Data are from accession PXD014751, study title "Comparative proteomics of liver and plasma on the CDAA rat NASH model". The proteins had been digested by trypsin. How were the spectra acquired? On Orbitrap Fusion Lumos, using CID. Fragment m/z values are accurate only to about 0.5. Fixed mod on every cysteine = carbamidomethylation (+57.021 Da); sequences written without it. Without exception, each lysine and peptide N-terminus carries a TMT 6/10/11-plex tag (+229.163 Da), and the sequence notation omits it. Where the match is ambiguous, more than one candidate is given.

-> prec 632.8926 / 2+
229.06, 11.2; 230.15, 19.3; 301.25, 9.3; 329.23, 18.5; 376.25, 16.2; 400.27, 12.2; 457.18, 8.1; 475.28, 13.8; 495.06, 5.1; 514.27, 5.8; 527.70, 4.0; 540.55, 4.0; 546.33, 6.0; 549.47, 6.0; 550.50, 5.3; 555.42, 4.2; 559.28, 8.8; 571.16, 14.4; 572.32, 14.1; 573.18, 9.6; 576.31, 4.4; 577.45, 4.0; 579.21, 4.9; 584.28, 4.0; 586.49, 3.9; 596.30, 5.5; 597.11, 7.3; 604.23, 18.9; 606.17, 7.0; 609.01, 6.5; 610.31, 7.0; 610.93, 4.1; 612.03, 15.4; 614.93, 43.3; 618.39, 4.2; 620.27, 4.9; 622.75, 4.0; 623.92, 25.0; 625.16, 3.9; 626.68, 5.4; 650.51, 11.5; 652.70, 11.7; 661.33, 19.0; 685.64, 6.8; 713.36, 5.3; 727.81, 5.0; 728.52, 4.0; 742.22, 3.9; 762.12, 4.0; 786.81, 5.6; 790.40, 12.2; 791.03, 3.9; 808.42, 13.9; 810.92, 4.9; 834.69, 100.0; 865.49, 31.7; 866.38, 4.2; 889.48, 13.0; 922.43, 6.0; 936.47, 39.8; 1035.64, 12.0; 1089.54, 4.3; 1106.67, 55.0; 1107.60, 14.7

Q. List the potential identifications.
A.
* VAGFWVK, probability 99%

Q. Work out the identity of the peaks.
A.
376.25  y1
475.28  y2
661.33  y3
808.42  y4
865.49  y5
936.47  y6
329.23  b1
400.27  b2
457.18  b3
604.23  b4
790.40  b5
889.48  b6
301.25  a1
576.31  a4
623.92  prec-18^2+
866.38  y5 isotope

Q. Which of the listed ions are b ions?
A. b1, b2, b3, b4, b5 and b6.

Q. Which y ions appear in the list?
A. y1, y2, y3, y4, y5 and y6.

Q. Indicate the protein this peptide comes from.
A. Ganglioside GM2 activator (Gm2a, A0A8I6A5G9), residues 116 to 122.

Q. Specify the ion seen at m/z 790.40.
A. The peak at m/z 790.40 belongs to b5, i.e. the first 5 residues (VAGFW), charge 1+.